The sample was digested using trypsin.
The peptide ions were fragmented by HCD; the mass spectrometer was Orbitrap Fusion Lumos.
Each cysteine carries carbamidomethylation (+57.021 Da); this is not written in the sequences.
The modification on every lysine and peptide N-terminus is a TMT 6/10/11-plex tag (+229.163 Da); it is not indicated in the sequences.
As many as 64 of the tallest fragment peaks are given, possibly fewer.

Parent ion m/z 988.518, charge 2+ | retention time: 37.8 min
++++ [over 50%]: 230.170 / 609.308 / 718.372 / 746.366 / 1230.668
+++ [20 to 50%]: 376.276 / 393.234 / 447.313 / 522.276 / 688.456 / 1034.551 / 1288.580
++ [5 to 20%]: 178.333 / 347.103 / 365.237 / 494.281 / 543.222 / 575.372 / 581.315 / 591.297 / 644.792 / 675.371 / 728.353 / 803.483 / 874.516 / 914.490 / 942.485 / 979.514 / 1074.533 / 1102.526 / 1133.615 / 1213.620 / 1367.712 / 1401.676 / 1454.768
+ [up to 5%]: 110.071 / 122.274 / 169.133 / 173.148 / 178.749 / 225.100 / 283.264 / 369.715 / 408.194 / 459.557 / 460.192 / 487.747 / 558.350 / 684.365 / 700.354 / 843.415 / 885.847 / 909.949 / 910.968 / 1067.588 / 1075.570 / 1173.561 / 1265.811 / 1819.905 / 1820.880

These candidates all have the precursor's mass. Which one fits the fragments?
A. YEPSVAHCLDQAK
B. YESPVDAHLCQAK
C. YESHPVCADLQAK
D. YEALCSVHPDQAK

C fits best. In terms of matched b and y ions, the counts are 9 for A, 10 for B, 23 for C and 7 for D.

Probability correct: 0.99
Annotated peaks: 376.276 y1; 447.313 y2; 575.372 y3; 688.456 y4; 803.483 y5; 874.516 y6; 1034.551 y7; 1133.615 y8; 1230.668 y9; 1367.712 y10; 684.365 y10^2; 1454.768 y11; 393.234 b1; 522.276 b2; 609.308 b3; 746.366 b4; 843.415 b5; 942.485 b6; 1102.526 b7; 1173.561 b8; 1288.580 b9; 644.792 b9^2; 1401.676 b10; 558.350 y3-NH3; 675.371 y10-H2O^2; 591.297 b3-H2O; 728.353 b4-H2O; 365.237 a1; 494.281 a2; 581.315 a3; 718.372 a4; 914.490 a6; 979.514 p-H2O^2; 225.100 int. SH; 347.103 int. CAD; 543.222 int. PVCAD; 110.071 imm(H); 230.170 intact tag